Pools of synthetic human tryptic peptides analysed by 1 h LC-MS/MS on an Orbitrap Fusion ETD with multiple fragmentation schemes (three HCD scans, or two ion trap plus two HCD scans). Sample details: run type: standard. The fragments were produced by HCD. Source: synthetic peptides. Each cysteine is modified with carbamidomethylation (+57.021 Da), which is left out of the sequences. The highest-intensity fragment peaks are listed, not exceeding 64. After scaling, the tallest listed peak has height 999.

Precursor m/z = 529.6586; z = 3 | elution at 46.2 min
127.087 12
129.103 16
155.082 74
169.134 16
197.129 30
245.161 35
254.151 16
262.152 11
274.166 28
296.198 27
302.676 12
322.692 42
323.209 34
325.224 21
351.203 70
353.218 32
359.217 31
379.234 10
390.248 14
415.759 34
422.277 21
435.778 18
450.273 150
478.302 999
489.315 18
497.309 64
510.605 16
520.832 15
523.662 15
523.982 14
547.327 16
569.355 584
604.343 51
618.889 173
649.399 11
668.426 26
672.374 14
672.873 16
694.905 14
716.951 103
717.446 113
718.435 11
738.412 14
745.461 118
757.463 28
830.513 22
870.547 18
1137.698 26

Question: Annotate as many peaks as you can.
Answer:
m/z 262.152: y2
m/z 390.248: y3
m/z 489.315: y4
m/z 245.161: y4^2+
m/z 604.343: y5
m/z 302.676: y5^2+
m/z 359.217: y6^2+
m/z 830.513: y7
m/z 415.759: y7^2+
m/z 520.832: y9^2+
m/z 1137.698: y10
m/z 569.355: y10^2+
m/z 618.889: y11^2+
m/z 668.426: y12^2+
m/z 716.951: y13^2+
m/z 478.302: y13^3+
m/z 745.461: y14^2+
m/z 497.309: y14^3+
m/z 155.082: b2
m/z 351.203: b4
m/z 450.273: b5
m/z 547.327: b6
m/z 757.463: b8
m/z 870.547: b9
m/z 127.087: a2
m/z 323.209: a4
m/z 422.277: a5
m/z 523.662: precursor-H2O^3+
m/z 523.982: precursor-NH3^3+
m/z 169.134: internal PV-CO
m/z 197.129: internal PV
m/z 254.151: internal GPV
m/z 296.198: internal PVV
m/z 353.218: internal GPVV
m/z 649.399: internal PPILLD

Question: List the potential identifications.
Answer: PGPVVPPILLDVKSR
Estimated probability: 99%